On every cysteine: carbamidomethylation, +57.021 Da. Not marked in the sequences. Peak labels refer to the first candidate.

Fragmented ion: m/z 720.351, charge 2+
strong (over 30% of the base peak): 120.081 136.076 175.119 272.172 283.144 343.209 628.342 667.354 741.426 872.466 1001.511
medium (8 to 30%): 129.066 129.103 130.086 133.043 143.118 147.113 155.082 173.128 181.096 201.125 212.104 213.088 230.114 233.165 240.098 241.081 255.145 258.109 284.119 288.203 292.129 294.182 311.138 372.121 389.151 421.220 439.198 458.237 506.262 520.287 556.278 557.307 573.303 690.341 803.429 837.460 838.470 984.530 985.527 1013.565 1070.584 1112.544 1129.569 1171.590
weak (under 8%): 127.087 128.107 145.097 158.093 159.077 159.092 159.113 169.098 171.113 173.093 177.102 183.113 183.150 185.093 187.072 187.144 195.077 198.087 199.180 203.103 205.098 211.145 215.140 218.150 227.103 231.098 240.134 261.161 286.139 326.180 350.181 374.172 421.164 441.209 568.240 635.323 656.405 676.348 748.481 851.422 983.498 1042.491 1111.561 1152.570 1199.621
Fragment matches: y1 175.119, y2 272.172, y3 343.209, y4 458.237, y5 557.307, y6 628.342, y7 741.426, y8 872.466, y9 1001.511, y10 1129.569, b2 311.138, b3 439.198, b4 568.240, y1-NH3 158.093, y2-NH3 255.145, y3-NH3 326.180, y4-NH3 441.209, y9-H2O 983.498, y10-H2O 1111.561, y10-NH3 1112.544, y10-H2O^2 556.278, a2 283.144, internal AV-CO 143.118, internal DA-CO 159.077, internal AP 169.098, internal AV 171.113, internal DA 187.072, internal QE-CO 230.114, internal QE-H2O 240.098, internal QE 258.109, internal AVD 286.139, internal YQ 292.129, internal EML 374.172, internal QEM 389.151, imm F 120.081, imm Y 136.076
Likeliest peptide: FYQEMLAVDAPR
Confidence: 99%
Protein: Insulin-degrading enzyme (Ide, Q9JHR7)
Organism: Mus musculus
Precursor neutral mass: 1438.687 Da

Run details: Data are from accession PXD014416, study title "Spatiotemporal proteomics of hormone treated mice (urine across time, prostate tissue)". In terms of species, the sample is from Mus musculus. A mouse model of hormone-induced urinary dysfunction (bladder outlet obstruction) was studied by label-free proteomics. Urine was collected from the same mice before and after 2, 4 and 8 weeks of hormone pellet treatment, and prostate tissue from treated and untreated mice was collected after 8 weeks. Recorded for this sample: material: prostate; treatment: untreated; time: 8 weeks. Digestion enzyme: trypsin. Mass spectrometer: Q Exactive. Fragmentation method: HCD.